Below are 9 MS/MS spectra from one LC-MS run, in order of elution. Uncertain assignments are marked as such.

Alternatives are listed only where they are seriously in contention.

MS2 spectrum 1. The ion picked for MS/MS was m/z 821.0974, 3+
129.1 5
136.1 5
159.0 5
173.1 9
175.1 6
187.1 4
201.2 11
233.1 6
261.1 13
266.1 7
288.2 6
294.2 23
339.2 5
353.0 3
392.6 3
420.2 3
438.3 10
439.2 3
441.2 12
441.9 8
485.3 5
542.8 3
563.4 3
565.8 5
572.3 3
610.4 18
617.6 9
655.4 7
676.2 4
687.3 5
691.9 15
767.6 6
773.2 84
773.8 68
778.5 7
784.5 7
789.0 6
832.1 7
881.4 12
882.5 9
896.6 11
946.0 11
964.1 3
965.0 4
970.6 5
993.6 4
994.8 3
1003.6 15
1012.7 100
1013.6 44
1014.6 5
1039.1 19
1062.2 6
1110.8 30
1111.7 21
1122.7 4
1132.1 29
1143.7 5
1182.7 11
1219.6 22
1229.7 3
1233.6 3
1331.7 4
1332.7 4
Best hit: GSPPVPGGPR[Methyl]QPSPGPTPPPFPGNR, probability 0.80
Observed mass: 2460.270 Da
Peak identities:
- y1, 175.1
- b4, 339.2
- b5-H2O, 420.2
- b5, 438.3
- b5 isotope, 439.2
- y8 2+, 441.2
- y5-H2O, 572.3
- y12 2+, 617.6
- y6, 687.3
- b15 2+, 691.9
- y15 2+, 773.8
- y7, 784.5
- y8, 881.4
- y8 isotope, 882.5
- y19 2+, 964.1
- y20-H2O 2+, 1003.6
- y20 2+, 1012.7
- y21 2+, 1062.2
- y22 2+, 1110.8
- y12, 1233.6

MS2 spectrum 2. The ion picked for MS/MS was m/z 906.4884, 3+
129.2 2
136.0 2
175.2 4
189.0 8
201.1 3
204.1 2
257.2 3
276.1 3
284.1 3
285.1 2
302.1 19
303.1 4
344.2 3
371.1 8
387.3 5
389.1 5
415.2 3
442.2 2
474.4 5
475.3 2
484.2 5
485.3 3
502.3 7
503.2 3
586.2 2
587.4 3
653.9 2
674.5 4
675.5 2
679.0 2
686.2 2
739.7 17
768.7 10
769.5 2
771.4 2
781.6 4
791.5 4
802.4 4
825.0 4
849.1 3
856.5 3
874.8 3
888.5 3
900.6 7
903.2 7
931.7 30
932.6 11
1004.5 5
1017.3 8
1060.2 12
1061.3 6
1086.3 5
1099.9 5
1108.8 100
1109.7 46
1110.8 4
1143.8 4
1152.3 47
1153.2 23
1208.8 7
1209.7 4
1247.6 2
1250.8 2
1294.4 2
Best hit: MGLLSPSGIGGVSPR[Dimethyl]HALTSPSLGGQGR, probability 0.85
Observed mass: 2716.443 Da
Peak identities:
- y1, 175.2
- b2, 189.0
- b3-H2O, 284.1
- b3, 302.1
- b4, 415.2
- b5-H2O, 484.2
- b5, 502.3
- y6, 587.4
- y7, 674.5
- y7 isotope, 675.5
- y23 3+, 739.7
- y24 3+, 768.7
- y8, 771.4
- y15 2+, 781.6
- y16 2+, 825.0
- b9, 856.5
- y17 2+, 874.8
- y18 2+, 903.2
- y19 2+, 931.7
- y22 2+, 1060.2
- y23 2+, 1108.8
- y24 2+, 1152.3
- y25 2+, 1208.8

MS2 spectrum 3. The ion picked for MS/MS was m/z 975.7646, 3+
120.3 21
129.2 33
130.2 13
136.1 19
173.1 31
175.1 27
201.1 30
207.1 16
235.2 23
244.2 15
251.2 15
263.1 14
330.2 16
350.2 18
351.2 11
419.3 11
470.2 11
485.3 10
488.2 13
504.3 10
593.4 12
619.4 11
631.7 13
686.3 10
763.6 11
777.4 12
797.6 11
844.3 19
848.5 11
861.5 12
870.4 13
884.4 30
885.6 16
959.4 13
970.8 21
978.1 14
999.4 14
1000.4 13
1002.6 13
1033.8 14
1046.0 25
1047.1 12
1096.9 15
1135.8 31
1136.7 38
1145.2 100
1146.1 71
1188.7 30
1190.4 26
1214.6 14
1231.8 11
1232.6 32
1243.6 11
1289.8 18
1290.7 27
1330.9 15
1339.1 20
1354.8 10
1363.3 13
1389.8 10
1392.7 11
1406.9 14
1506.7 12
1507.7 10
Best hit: LSFDSSPTSSTDGHSSYGLDSGFCTISR[+14.0157], probability 0.25 or LSFDSSPTSSTDGHSSYGLD[+14.0157]SGFCTISR, probability 0.05
The site of the modification is ambiguous.
Observed mass: 2924.272 Da
Peak identities, taking the likeliest candidate:
- F immonium, 120.3
- Y immonium, 136.1
- a2, 173.1
- b2, 201.1
- b3-H2O, 330.2
- y5, 593.4
- b16 2+ or y7, 797.6
- y8, 884.4
- y8 isotope, 885.6
- y18 2+, 959.4
- y9, 999.4
- y19 2+, 1002.6
- y20 2+, 1046.0
- y21 2+, 1096.9
- y22 2+, 1145.2
- y23 2+, 1188.7
- y25 2+, 1289.8
- y26 2+, 1363.3
- y27 2+, 1406.9
- y14 or b15, 1506.7

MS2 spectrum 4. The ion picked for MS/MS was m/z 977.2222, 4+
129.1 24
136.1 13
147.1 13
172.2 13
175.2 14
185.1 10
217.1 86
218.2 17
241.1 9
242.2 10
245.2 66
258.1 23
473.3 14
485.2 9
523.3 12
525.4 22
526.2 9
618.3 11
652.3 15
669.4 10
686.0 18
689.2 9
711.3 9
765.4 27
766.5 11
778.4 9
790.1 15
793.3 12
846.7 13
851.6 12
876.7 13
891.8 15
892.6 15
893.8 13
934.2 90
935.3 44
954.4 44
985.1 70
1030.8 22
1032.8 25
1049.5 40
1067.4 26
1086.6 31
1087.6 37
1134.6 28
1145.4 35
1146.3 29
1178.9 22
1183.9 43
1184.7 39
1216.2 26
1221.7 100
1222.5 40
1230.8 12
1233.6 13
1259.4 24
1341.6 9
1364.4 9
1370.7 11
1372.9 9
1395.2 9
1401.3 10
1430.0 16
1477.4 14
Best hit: no confident match
Observed mass: 3904.860 Da

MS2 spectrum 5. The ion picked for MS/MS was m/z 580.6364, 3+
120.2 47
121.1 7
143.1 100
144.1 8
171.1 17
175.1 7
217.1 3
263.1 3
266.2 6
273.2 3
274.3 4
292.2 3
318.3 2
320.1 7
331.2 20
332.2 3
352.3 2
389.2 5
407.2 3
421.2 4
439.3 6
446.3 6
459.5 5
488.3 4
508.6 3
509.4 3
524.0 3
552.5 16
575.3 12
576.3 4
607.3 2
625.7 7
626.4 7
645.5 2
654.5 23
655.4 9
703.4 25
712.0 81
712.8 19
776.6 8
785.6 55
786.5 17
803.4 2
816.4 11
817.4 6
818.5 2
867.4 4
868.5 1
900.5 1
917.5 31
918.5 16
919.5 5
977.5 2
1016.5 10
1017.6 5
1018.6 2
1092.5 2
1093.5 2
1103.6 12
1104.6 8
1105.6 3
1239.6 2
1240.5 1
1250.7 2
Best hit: GIFN[Deamidated]GFSVTLKEDGVR, probability 0.90
Observed mass: 1738.887 Da
Peak identities:
- F immonium, 120.2
- a2, 143.1
- b2, 171.1
- y1, 175.1
- y2, 274.3
- b3, 318.3
- y3, 331.2
- y4, 446.3
- y8 2+, 459.5
- y10 2+, 552.5
- y5, 575.3
- y5 isotope, 576.3
- y12-H2O 2+, 645.5
- y12 2+, 654.5
- y6, 703.4
- y13 2+, 712.0
- y14-H2O 2+, 776.6
- y14 2+, 785.6
- y7, 816.4
- y7 isotope, 817.4
- y8, 917.5
- y8 isotope, 918.5
- y9, 1016.5
- y9 isotope, 1017.6
- y10, 1103.6
- y10 isotope, 1104.6
- y11, 1250.7

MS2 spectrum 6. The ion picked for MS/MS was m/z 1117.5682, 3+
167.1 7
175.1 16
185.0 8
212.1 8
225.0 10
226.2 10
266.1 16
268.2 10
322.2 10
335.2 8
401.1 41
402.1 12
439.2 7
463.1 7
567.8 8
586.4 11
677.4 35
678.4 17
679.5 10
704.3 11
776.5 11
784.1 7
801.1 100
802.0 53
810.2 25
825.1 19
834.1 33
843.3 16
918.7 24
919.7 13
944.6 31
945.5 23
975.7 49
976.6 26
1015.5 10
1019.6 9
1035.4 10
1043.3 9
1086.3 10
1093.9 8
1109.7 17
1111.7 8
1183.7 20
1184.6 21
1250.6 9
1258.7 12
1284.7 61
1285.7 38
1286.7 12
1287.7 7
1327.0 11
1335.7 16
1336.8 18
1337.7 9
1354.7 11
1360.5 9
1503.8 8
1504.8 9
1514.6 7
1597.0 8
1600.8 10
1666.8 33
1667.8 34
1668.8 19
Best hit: GAPSPGVLGPHASEPQLAPPAC[+31.9898]TPAAPAVPGPPGPR, probability 0.35
Observed mass: 3349.683 Da
Peak identities:
- y1, 175.1
- a6, 439.2
- y7, 677.4
- y7 isotope, 678.4
- y8, 776.5
- b18-H2O 2+, 825.1
- b18 2+, 834.1
- y18 2+, 843.3
- y10, 944.6
- y10 isotope, 945.5
- y11, 1015.5
- p-H2O 3+, 1111.7
- y13, 1183.7
- y14, 1284.7
- y14 isotope, 1285.7
- y28 2+, 1336.8
- b15, 1354.7
- b18, 1666.8
- b18 isotope, 1667.8

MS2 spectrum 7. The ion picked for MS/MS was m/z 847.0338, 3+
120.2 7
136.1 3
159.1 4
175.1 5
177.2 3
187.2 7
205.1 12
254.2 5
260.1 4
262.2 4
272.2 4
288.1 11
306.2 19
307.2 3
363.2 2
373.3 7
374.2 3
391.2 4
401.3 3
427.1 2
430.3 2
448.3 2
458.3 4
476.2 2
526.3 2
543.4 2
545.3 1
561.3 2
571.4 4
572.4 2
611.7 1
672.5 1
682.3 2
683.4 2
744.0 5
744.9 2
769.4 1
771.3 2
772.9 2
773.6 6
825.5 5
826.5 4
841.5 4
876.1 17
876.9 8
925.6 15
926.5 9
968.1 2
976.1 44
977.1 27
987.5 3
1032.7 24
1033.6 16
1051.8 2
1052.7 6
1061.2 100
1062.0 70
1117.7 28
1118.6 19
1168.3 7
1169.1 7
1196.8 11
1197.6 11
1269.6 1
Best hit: FGTLGLTVTYCCRGE[-18.0106]EENMMM[+15.9949]R, probability 0.35
Observed mass: 2538.080 Da
Peak identities:
- Y immonium, 136.1
- y1, 175.1
- a2, 177.2
- b2-H2O, 187.2
- b2, 205.1
- b3-H2O, 288.1
- b3, 306.2
- a4, 391.2
- b4-H2O, 401.3
- a5, 448.3
- b5-H2O, 458.3
- b5, 476.2
- b6-H2O, 571.4
- b6-H2O isotope, 572.4
- y12 2+, 744.0
- y13 2+, 825.5
- y14 2+, 876.1
- y15 2+, 925.6
- y16 2+, 976.1
- y17 2+, 1032.7
- y18 2+, 1061.2
- y19 2+, 1117.7
- y20 2+, 1168.3
- y21 2+, 1196.8

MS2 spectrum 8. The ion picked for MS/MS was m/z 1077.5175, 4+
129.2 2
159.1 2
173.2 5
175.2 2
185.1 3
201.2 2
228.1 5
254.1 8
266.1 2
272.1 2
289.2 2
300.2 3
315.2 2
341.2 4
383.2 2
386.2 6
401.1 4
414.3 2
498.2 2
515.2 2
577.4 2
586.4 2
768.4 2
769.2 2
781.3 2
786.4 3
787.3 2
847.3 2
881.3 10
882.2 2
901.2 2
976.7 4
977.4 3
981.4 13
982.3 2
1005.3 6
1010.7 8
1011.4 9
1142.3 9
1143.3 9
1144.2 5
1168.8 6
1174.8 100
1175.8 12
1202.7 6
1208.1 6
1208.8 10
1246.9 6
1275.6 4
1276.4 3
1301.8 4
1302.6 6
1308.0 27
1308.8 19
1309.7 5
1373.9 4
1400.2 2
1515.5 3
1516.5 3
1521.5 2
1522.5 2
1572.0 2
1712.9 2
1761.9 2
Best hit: ASLNPSDTPPSVVNEDFLHDLKETN[Deamidated]ISYSQEADDRVFR, probability 0.35 or ASLNPSDTPPSVVNEDFLHDLKETNISYSQ[Deamidated]EADDRVFR, probability 0.25 or ASLNPSDTPPSVVN[Deamidated]EDFLHDLKETNISYSQEADDRVFR, probability 0.10
The site of the modification is ambiguous.
Observed mass: 4306.041 Da
Peak identities, taking the likeliest candidate:
- b2, 159.1
- y1, 175.2
- b3-H2O, 254.1
- b3, 272.1
- b4, 386.2
- y4, 577.4
- b8-H2O, 768.4
- b8, 786.4
- b19 2+, 1011.4
- y29 3+, 1142.3
- y30 3+, 1174.8
- y32 3+, 1246.9
- y34 3+, 1308.0
- y29 2+, 1712.9

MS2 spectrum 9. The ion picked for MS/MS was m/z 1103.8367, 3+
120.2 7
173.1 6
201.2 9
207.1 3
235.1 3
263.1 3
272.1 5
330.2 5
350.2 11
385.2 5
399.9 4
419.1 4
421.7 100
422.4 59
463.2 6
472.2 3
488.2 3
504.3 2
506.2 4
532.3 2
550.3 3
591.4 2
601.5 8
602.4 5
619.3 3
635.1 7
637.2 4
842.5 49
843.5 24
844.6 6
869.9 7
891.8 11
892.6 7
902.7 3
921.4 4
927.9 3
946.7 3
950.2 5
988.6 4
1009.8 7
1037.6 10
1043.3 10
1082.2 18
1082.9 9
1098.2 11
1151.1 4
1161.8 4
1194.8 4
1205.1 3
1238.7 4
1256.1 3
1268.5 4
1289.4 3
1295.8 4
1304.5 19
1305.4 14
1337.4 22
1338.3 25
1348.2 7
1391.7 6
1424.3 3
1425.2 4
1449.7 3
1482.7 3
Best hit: LSFDSSPTSSTDGHSSYGLDSGFC[+31.9898]TISRLPR, probability 0.35
Observed mass: 3308.488 Da
Peak identities:
- F immonium, 120.2
- a2, 173.1
- b2, 201.2
- y2, 272.1
- b3-H2O, 330.2
- y3, 385.2
- y7 2+, 421.7
- b4, 463.2
- b5-H2O, 532.3
- b5, 550.3
- y10 2+, 591.4
- b6-H2O, 619.3
- b6, 637.2
- y7, 842.5
- y7 isotope, 843.5
- b17-H2O 2+, 869.9
- y25 3+, 891.8
- y16 2+, 902.7
- y29 3+, 1037.6
- y19 2+, 1043.3
- p-H2O 3+, 1098.2
- y21 2+, 1151.1
- y22 2+, 1194.8
- y11, 1268.5
- y25 2+, 1337.4
- a14, 1391.7
- y27 2+, 1424.3

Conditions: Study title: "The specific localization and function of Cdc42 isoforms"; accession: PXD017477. The biological source of the sample is Homo sapiens. Sample conditions: strain: HEK; material: cell lysate; extract: GFP-Trap immunoprecipitation, on-bead trypsin/LysC digest; time: 2 days after transfection. The proteins had been digested by trypsin. These are HCD spectra acquired on Orbitrap Fusion. The fragment scans are low resolution (about ±0.5 m/z).